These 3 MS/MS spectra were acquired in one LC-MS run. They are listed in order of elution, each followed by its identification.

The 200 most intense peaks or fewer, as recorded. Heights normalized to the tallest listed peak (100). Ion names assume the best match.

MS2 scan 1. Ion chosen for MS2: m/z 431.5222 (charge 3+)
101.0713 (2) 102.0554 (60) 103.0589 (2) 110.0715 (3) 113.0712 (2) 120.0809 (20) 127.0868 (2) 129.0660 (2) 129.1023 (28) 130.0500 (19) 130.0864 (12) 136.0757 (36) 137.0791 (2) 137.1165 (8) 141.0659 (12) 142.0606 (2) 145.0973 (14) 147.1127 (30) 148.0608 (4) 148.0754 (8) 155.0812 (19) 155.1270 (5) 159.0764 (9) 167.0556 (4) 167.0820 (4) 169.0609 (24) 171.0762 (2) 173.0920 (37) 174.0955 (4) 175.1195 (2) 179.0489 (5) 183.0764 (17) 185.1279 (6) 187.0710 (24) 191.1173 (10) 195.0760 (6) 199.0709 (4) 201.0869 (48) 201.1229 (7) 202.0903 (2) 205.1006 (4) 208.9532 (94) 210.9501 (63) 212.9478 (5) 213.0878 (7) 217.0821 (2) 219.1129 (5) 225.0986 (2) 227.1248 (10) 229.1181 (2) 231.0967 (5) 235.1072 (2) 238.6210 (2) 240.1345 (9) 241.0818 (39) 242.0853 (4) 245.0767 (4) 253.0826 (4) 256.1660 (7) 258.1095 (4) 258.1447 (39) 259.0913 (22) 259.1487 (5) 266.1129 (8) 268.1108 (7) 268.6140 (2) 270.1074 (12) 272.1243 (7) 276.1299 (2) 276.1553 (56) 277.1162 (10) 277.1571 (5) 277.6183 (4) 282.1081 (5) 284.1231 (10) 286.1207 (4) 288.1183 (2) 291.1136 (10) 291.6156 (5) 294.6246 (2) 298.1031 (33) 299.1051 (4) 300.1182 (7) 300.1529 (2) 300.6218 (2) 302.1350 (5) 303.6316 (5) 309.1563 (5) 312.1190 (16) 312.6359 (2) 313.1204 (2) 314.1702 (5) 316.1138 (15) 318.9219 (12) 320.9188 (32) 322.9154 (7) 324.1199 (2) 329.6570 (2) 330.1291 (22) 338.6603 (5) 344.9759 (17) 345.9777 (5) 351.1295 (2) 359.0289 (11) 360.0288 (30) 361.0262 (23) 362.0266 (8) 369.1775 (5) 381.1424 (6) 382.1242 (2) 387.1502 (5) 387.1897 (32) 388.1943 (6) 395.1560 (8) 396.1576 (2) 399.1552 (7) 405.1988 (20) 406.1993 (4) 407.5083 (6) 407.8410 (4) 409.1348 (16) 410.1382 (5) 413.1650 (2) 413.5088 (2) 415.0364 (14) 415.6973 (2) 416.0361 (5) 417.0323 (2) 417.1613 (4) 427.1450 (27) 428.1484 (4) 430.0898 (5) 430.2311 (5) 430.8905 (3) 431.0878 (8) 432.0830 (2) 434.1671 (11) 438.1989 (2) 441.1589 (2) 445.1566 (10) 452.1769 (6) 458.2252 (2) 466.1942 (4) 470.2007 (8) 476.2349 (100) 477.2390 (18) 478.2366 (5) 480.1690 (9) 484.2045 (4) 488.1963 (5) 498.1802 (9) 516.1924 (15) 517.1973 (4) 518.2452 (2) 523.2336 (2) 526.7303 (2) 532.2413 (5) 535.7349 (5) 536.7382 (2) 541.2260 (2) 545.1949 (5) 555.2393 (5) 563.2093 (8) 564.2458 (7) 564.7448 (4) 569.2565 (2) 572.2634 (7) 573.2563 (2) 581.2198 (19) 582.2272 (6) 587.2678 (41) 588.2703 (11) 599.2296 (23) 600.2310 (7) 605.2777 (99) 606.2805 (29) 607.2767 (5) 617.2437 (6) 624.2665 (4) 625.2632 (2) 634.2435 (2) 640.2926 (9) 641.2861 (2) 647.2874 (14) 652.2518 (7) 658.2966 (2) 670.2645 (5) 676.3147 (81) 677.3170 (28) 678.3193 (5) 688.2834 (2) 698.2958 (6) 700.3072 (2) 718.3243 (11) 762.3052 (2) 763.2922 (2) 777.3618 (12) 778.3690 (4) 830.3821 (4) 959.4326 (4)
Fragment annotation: y1 at 147.1127 | y2 at 276.1553 | y3 at 405.1988 | y4 at 476.2349 | y4^2 at 238.6210 | y5 at 605.2777 | y6 at 676.3147 | y6^2 at 338.6603 | y7 at 777.3618 | b2 at 187.0710 | b3 at 316.1138 | b4 at 445.1566 | b5 at 516.1924 | b6 at 617.2437 | b7 at 688.2834 | y1-18 at 129.1023 | y1-17 at 130.0864 | y2-18 at 258.1447 | y3-18 at 387.1897 | y4-18 at 458.2252 | y5-18 at 587.2678 | y6-18^2 at 329.6570 | y8-18 at 830.3821 | y8-18^2 at 415.6973 | y9-18 at 959.4326 | y11-18^2 at 573.2563 | b2-18 at 169.0609 | b3-18 at 298.1031 | b4-18 at 427.1450 | b5-18 at 498.1802 | b6-18 at 599.2296 | b7-18 at 670.2645 | a1 at 102.0554 | a2 at 159.0764 | a3 at 288.1183 | a4 at 417.1613 | a5 at 488.1963 | int AT-28 at 145.0973 | int AT-18 at 155.0812 | int AT at 173.0920 | int EA-18 at 183.0764 | int EA at 201.0869 | int EE-28 at 231.0967 | int EE-18 at 241.0818 | int EE at 259.0913 | int AEA at 272.1243 | int EAT-18 at 284.1231 | int EAT at 302.1350 | int EEA-18 at 312.1190 | int EEA at 330.1291 | int GEEA at 387.1502 | a1+i at 103.0589 | int AT+i at 174.0955 | int EA+i at 202.0903 | int EE-18+i at 242.0853 | y2-18+i at 259.1487 | y2+i at 277.1571 | b3-18+i at 299.1051 | int EEA-18+i at 313.1204 | y3-18+i at 388.1943 | y3+i at 406.1993 | b4-18+i at 428.1484 | y4+i at 477.2390 | b5+i at 517.1973 | y5-18+i at 588.2703 | b6-18+i at 600.2310 | y5+i at 606.2805 | y6+i at 677.3170 | y6+2i at 678.3193 | y7+i at 778.3690
Sequences that fit: {"EGEEATAEAEEK": "very high, 99%"}

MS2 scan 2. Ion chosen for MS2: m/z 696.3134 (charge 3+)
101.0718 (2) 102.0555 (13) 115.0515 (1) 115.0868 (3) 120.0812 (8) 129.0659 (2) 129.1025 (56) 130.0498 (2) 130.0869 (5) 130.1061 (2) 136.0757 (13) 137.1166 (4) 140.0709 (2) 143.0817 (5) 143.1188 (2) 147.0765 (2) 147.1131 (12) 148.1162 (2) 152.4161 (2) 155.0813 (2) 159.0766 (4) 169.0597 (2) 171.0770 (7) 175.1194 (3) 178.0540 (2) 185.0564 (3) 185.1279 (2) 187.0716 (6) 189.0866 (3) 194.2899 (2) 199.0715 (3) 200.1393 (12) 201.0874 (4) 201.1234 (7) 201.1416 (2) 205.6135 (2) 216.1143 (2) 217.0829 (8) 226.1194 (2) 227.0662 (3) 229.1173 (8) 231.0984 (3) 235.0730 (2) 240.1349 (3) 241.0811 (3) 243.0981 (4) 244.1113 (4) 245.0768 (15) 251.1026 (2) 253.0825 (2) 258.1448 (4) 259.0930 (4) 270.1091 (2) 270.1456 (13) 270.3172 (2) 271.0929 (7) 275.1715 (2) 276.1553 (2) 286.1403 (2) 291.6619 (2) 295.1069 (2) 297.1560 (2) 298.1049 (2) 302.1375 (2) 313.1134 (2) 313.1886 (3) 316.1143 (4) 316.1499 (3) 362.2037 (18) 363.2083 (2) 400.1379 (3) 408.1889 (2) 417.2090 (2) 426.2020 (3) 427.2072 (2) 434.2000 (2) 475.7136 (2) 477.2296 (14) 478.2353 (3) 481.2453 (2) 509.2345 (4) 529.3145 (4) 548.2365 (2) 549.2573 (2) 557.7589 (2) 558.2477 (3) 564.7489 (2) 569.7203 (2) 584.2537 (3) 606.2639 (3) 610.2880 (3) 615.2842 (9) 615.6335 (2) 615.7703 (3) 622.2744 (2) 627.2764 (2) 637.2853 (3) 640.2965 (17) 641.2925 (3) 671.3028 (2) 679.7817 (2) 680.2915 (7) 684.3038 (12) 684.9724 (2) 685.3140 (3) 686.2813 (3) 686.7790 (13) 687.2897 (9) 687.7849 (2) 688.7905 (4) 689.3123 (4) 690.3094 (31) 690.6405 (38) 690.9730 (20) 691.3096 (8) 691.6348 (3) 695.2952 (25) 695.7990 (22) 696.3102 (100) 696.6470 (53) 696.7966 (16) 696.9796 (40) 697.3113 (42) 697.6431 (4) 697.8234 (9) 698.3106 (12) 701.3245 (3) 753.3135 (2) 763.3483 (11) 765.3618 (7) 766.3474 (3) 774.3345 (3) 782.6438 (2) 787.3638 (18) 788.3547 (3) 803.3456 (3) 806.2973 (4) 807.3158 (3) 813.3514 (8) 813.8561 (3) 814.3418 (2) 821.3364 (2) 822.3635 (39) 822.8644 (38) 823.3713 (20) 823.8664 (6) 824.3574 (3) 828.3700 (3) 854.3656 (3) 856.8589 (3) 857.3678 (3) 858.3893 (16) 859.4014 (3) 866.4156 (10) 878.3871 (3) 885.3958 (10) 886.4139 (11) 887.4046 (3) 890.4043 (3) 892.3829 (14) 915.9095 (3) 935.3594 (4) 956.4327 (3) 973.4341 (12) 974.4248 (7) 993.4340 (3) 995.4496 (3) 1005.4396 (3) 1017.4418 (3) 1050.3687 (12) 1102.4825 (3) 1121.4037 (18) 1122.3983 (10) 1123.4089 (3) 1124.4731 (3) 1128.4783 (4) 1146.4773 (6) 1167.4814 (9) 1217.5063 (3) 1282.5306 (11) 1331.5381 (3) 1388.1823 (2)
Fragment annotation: y1 at 147.1131 | y2 at 275.1715 | y3 at 362.2037 | y4 at 477.2296 | y5 at 640.2965 | y6 at 787.3638 | y8 at 973.4341 | y11 at 1331.5381 | y14^2 at 822.3635 | y15^2 at 886.4139 | b2 at 245.0768 | b3 at 316.1143 | b10^2 at 557.7589 | y1-18 at 129.1025 | y1-17 at 130.0869 | y2-17 at 258.1448 | y14-18^2 at 813.3514 | b2-18 at 227.0662 | b3-18 at 298.1049 | b4-18 at 426.2020 | b6-18 at 610.2880 | b11-18^2 at 606.2639 | b15-18^2 at 854.3656 | a1 at 102.0555 | a2 at 217.0829 | precursor-18^3 at 690.3094 | precursor^3 at 696.3102 | int DA-28 at 159.0766 | int DA at 187.0716 | int AK at 200.1393 | int KPS at 313.1886 | int PSKDNE at 671.3028 | immonium Q at 101.0718 | immonium F at 120.0812 | immonium Y at 136.0757 | y1-18+i at 130.1061 | y1+i at 148.1162 | int AK+i at 201.1416 | y3+i at 363.2083 | b4-18+i at 427.2072 | y4+i at 478.2353 | precursor-18^3+i at 690.6405 | precursor-18^3+2i at 690.9730 | precursor-18^3+3i at 691.3096 | precursor^3+i at 696.6470 | precursor^3+2i at 696.9796 | precursor^3+3i at 697.3113 | y14-18^2+i at 813.8561 | y14^2+i at 822.8644 | y14^2+2i at 823.3713 | y14^2+3i at 823.8664
Sequences that fit: {"EDAKPSKDNEDAFYN[Deamidated]SQK": "high, 95%"}

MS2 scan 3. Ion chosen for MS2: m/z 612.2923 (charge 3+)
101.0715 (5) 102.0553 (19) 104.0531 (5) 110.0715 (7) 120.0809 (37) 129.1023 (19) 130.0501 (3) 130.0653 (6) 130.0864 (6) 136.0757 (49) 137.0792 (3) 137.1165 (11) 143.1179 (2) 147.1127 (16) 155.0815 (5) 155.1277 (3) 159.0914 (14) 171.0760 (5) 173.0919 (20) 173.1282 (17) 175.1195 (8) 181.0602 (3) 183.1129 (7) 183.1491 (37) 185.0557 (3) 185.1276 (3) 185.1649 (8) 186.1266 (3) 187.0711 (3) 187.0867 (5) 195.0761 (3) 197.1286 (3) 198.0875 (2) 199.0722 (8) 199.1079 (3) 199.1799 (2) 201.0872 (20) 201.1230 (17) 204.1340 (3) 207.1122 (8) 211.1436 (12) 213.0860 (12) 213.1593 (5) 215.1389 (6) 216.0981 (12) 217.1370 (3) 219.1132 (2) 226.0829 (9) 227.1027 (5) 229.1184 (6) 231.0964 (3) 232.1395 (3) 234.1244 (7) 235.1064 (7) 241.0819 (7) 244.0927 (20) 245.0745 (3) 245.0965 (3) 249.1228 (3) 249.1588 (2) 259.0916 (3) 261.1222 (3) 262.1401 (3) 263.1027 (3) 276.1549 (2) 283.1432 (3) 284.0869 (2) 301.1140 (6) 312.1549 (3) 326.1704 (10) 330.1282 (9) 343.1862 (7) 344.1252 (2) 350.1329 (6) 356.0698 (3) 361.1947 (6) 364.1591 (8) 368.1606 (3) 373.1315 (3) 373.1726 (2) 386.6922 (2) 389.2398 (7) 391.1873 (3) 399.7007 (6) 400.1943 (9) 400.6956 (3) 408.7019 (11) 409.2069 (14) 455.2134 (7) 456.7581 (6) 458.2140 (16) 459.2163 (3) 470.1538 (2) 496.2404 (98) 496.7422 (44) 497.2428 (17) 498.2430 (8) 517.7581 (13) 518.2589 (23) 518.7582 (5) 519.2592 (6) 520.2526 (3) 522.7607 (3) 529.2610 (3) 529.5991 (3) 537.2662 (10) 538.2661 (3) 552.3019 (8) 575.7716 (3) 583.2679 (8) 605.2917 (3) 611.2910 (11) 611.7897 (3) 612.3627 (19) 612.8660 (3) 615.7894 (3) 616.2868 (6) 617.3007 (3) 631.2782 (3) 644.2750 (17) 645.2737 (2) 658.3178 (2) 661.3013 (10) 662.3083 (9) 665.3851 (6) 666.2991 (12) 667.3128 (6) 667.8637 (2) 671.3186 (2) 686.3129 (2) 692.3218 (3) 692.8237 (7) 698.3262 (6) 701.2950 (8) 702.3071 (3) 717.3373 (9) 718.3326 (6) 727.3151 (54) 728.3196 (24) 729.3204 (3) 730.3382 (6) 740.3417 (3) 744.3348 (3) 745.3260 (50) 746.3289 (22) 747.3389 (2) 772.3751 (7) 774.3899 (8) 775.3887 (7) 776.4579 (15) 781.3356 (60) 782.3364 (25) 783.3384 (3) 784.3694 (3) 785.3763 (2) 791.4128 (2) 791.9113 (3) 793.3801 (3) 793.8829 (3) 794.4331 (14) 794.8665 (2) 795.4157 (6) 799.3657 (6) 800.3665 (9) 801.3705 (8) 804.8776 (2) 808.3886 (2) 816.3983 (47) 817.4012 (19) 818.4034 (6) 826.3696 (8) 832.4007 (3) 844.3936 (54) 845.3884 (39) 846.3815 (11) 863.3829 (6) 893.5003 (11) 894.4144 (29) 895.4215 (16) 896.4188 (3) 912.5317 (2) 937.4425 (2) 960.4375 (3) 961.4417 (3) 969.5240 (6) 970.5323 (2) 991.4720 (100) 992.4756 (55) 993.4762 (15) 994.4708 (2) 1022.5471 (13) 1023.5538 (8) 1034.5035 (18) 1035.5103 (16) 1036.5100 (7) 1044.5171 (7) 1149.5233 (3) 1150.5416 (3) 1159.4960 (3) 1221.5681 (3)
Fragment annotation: y1 at 147.1127 | y2 at 262.1401 | y3 at 409.2069 | y4 at 537.2662 | y6 at 781.3356 | y7 at 894.4144 | y8 at 991.4720 | y8^2 at 496.2404 | b2 at 343.1862 | b3 at 458.2140 | b5 at 644.2750 | b6 at 745.3260 | b7 at 844.3936 | y1-18 at 129.1023 | y1-17 at 130.0864 | y4-18 at 519.2592 | b6-18 at 727.3151 | b6-18^2 at 364.1591 | a5 at 616.2868 | a7 at 816.3983 | int TV-28 at 173.1282 | int TV-18 at 183.1129 | int PI-28 at 183.1491 | int GE at 187.0711 | int VP at 197.1286 | int TV at 201.1230 | int PI at 211.1436 | int ET-18 at 213.0860 | int ID at 229.1184 | int ET at 231.0964 | int FD-28 at 235.1064 | int DE at 245.0745 | int FD at 263.1027 | int PID at 326.1704 | int PIDE at 455.2134 | int PIDEQ at 583.2679 | int PIDEQF at 730.3382 | immonium Q at 101.0715 | immonium E at 102.0553 | immonium F at 120.0809 | immonium W at 159.0914 | b3+i at 459.2163 | y8^2+i at 496.7422 | y8^2+2i at 497.2428 | y4+i at 538.2661 | b5+i at 645.2737 | b6-18+i at 728.3196 | b6-18+2i at 729.3204 | b6+i at 746.3289 | b6+2i at 747.3389 | y6+i at 782.3364 | y6+2i at 783.3384 | a7+i at 817.4012 | a7+2i at 818.4034 | y7+i at 895.4215 | y7+2i at 896.4188 | y8+i at 992.4756 | y8+2i at 993.4762 | y8+3i at 994.4708
Sequences that fit: {"WRN[Deamidated]GETVPIDEQFDK": "very high, 99%"}

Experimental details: In terms of species, the sample is from Homo sapiens. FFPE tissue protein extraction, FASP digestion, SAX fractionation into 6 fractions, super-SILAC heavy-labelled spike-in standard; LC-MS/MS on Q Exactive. Recorded for this sample: material: prostate tissue, FFPE radical prostatectomy; extract: whole cell protein extract, FASP digest; method: super-SILAC spike-in, SAX fractionation, Q Exactive. The digest was prepared with trypsin. Tandem mass spectra were obtained by HCD.